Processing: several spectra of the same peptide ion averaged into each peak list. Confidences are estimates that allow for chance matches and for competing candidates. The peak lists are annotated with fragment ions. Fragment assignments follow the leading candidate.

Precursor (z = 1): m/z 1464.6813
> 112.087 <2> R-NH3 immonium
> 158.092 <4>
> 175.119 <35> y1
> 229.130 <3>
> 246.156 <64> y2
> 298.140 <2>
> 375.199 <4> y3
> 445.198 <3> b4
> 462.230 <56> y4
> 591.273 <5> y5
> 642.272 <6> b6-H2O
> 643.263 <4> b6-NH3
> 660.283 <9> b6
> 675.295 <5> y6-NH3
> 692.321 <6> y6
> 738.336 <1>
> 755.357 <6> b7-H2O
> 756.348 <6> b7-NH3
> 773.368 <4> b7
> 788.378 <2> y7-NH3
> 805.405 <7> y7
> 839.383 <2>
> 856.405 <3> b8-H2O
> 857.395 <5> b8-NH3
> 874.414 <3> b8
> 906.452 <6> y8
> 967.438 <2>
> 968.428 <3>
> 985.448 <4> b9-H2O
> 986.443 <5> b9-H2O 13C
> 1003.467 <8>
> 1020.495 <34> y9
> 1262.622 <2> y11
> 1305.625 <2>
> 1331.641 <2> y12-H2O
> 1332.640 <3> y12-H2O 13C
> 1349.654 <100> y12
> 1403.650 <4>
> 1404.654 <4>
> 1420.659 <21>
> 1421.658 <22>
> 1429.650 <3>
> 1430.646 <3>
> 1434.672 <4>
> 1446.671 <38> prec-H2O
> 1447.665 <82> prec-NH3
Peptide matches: {"DSLENTLTESEAR": "99%"}
Elemental formula: C58H97N17O27
Calculated monoisotopic mass: 1463.6740 Da
Explained intensity: 85%
Residues whose order the peaks leave open: L3-E4

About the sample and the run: In terms of species, the sample is from Homo sapiens. Precursors were fragmented using HCD.